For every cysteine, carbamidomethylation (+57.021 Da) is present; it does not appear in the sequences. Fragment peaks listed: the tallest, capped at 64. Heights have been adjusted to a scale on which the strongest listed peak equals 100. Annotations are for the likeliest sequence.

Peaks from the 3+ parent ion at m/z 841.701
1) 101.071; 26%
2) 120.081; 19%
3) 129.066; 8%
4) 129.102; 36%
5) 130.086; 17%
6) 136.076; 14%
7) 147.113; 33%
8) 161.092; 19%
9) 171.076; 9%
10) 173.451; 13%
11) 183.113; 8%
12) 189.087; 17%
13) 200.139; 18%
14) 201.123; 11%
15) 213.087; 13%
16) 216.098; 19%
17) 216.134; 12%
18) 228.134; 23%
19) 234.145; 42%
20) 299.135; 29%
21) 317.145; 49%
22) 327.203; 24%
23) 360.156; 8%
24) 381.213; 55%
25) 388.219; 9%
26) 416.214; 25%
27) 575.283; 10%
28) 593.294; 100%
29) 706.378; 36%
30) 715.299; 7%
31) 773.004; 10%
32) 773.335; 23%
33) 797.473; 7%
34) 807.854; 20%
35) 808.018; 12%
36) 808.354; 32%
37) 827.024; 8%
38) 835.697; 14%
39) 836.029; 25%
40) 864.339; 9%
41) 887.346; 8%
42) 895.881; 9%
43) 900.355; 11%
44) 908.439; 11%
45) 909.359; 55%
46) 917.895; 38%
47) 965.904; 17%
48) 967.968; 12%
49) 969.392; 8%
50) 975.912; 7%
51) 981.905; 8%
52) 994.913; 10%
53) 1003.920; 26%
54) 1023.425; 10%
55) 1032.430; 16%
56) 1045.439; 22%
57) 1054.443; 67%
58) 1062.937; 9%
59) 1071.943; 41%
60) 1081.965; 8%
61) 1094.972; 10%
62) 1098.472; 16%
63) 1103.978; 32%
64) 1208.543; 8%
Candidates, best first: no peptide assigned
Measured neutral mass: 2522.081 Da

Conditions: The study's record names Sulfurospirillum multivorans and Sulfurospirillum cavolei NBRC 109482. Sample conditions: material: cells; extract: crude extract, short SDS gel cleanup. The protease used was trypsin. Which instrument and fragmentation? Orbitrap Fusion and HCD.